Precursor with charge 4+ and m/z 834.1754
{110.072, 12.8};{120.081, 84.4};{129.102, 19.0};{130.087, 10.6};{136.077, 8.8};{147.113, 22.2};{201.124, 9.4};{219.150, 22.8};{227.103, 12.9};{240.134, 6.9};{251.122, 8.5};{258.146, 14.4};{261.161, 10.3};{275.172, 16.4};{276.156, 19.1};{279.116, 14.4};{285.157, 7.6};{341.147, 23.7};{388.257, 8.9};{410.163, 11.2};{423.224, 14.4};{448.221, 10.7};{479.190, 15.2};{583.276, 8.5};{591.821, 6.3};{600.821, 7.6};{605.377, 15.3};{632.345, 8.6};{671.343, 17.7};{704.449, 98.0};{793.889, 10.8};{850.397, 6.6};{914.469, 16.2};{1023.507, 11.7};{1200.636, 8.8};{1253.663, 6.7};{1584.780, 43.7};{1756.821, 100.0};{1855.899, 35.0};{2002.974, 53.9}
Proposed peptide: ILQHLVPENSSLFVGN[Deamidated]SMPIRDVDTFFEK, fairly high
Formula: C151H233N37O46S | Monoisotopic mass: 3332.6751 Da | Precursor mass error: -0.8 ppm | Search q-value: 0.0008 | Taxon: Bacillus subtilis | Observed mass: 3332.672 Da | Stretches of unproven order: I1-L5, P7-L12, S17-D24, T25-F26
Identified fragments: y1 at 147.113, y2 at 276.156, y3 at 423.224, y5 at 671.343, y13 at 1584.780, y14²⁺ at 850.397, y15 at 1756.821, y16 at 1855.899, y17 at 2002.974, b5 at 605.377, b6 at 704.449, y1-H2O at 129.102, y1-NH3 at 130.087, y2-H2O at 258.146, b11-H2O at 1200.636, b11-H2O²⁺ at 600.821, int. SL at 201.124, int. PE at 227.103, int. LF at 261.161, int. PEN at 341.147, H immonium at 110.072, F immonium at 120.081

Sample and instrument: Organism(s): Bacillus subtilis subsp. subtilis str. 168. Digestion protease: trypsin. The instrument in this experiment was Q Exactive.